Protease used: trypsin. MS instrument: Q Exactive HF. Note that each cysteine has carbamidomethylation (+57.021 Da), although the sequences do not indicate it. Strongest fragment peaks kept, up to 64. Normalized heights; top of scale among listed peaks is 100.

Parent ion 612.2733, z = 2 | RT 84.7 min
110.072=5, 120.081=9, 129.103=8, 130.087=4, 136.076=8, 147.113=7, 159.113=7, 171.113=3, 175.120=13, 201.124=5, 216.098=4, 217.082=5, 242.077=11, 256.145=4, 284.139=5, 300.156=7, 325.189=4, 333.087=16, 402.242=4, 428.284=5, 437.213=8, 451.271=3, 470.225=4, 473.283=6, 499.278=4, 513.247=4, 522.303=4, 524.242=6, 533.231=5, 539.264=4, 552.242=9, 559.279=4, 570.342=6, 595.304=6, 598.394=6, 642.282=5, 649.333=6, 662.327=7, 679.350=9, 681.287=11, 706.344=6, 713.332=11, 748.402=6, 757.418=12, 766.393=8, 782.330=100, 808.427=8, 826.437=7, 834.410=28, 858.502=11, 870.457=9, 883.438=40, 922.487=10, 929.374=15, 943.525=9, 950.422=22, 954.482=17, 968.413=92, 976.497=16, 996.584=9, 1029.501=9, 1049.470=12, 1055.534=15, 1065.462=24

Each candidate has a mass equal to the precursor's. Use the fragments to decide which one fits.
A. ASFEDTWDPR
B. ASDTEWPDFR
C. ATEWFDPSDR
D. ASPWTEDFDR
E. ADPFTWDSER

Choice D, ASPWTEDFDR. Matched b and y ions by option: 3 for A, 5 for B, 1 for C, 8 for D and 1 for E.

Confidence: 0.99
Peak assignments:
782.330	y6+
968.413	y7+
1065.462	y8+
175.120	y1+
681.287	y5+
120.081	immonium F
552.242	y4+
437.213	y3+
533.231	y8++